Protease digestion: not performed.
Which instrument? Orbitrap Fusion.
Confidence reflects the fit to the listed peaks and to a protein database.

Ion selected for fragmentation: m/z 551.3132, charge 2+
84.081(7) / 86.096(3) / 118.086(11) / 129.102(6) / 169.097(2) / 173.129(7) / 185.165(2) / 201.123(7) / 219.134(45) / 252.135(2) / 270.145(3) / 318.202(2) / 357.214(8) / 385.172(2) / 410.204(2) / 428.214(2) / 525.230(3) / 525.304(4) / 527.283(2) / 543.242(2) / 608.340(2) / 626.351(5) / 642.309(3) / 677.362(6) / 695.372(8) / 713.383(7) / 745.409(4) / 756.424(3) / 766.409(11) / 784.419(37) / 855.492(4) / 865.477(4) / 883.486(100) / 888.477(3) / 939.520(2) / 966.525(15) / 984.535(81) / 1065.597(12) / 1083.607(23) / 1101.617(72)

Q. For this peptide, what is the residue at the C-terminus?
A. Valine, V.

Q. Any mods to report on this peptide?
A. Modifications to report: none.

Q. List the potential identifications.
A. KLDPATSAVTV [0.99]

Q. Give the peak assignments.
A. 84.08 is imm K-NH3 | 86.10 is imm L/I | 118.09 is y1 | 169.10 is int PA | 201.12 is y2-H2O | 219.13 is y2 | 252.14 is int PAT-H2O | 270.15 is int PAT | 318.20 is y3 | 357.21 is b3 | 385.17 is int DPAT | 428.21 is int PATSA | 525.30 is b5 | 527.28 is int PATSAV | 608.34 is b6-H2O | 626.35 is b6 | 695.37 is b7-H2O | 713.38 is b7 | 745.41 is y8 | 756.42 is a8 | 766.41 is b8-H2O | 784.42 is b8 | 855.49 is a9 | 865.48 is b9-H2O | 883.49 is b9 | 966.53 is b10-H2O | 984.54 is b10 | 1101.62 is precursor